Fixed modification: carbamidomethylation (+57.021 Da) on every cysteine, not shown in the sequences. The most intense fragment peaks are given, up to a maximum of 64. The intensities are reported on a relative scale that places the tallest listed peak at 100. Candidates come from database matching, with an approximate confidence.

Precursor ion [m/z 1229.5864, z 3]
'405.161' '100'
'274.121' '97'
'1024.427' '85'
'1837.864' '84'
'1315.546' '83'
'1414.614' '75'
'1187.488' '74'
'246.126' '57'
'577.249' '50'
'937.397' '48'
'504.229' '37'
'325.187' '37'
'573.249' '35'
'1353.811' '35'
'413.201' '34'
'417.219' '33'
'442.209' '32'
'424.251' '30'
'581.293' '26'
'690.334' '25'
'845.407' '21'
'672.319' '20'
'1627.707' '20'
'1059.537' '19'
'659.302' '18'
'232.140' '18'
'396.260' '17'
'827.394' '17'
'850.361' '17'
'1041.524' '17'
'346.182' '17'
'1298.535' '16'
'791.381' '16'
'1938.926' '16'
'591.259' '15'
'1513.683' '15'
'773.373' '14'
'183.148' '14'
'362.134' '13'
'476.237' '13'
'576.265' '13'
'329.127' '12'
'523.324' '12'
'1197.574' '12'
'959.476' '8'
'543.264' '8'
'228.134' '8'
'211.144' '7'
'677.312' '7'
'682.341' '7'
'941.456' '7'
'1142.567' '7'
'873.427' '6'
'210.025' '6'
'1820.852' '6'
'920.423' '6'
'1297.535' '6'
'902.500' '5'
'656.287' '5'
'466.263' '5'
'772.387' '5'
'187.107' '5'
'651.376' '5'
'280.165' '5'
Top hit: CIMVSVTPAPSLDYTLTPLNVVQYSSCLCANGR 90%
PTMs: only the fixed ones
Molecular formula: C158H256N42O51S4
Calculated monoisotopic mass: 3685.7612 Da
Precursor mass error: -6.5 ppm
Matched intensity: 80%
Backbone bonds with an ion: 19 of 32
Source protein: Alpha-2-macroglobulin isoform X1 (LOC106612536, A0ABM3FAW8)
Residues: 839-871
Taxon: Salmo salar
Peaks accounted for: internal-PL-CO (183.148); internal-VS (187.107); internal-PL (211.144); internal-LN (228.134); y2 (232.140); a2 (246.126); b2 (274.121); internal-PLN (325.187); y3 (346.182); b3 (405.161); internal-PSLD (413.201); y4 (417.219); internal-PLNV (424.251); internal-PAPSL (466.263); a4 (476.237); b4 (504.229); internal-PLNVV (523.324); b5-H2O (573.249); internal-PSLDY (576.265); y5 (577.249); internal-PAPSLD (581.293); b5 (591.259); internal-PLNVVQ (651.376); b6-H2O (672.319); internal-PSLDYT (677.312); b6 (690.334); b7-H2O (773.373); b7 (791.381); y7 (850.361); y8 (937.397); b9-H2O (941.456); y9 (1024.427); y10 (1187.488); y11-H2O (1297.535); y11 (1315.546); y12 (1414.614); y13 (1513.683); y16-NH3 (1820.852); y16 (1837.864); y17 (1938.926)

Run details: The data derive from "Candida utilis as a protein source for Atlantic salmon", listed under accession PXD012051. Source species: Salmo salar. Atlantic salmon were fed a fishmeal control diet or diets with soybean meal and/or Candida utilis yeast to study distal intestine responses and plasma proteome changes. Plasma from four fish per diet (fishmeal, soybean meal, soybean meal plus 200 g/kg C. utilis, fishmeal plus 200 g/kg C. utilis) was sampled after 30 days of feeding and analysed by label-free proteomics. Conditions of this sample: material: blood plasma. The peptides come from proteins digested with trypsin. For these measurements the instrument was Q Exactive.